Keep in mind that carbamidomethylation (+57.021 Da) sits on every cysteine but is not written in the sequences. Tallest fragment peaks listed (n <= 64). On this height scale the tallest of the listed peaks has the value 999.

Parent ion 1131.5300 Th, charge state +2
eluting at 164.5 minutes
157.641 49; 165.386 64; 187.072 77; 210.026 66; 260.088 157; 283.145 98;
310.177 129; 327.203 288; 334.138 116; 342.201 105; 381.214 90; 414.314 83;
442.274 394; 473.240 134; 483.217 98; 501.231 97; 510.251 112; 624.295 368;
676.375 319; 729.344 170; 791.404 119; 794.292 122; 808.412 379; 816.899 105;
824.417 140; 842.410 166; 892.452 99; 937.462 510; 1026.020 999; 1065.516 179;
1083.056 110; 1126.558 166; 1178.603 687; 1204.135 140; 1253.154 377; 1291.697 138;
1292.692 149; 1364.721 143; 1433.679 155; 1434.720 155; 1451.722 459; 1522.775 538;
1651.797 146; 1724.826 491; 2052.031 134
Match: GEFYNEACILQEAINEAYK (very strong, 99%)
Modified residues: only the fixed ones | Molecular formula: C100H148N24O34S | Matched intensity: 46% | Cleavages seen: 14 of 18 | Organism: Caenorhabditis elegans | Precursor neutral mass: 2261.045 Da | Stretches of unproven order: G1-E2, Y4-N5, A13-I14, Y18-K19
Peak identities: 1178.603 [y10], 1522.775 [y13], 937.462 [y8], 1451.722 [y12], 808.412 [y7], 624.295 [y5], 1065.516 [y9], 1434.720 [y12-NH3], 1292.692 [y11 iso1], 1651.797 [y14], 1291.697 [y11], 310.177 [y2], 794.292 [b7-NH3], 791.404 [y7-NH3], 334.138 [b3], 510.251 [y4], 381.214 [y3], 187.072 [b2]

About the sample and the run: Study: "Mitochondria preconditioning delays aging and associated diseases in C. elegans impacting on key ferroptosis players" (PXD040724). The sample was obtained from Caenorhabditis elegans. Sample details: material: whole worms; extract: tryptic digest of worm lysate. Protease for the digest: trypsin. Data were collected on Q Exactive.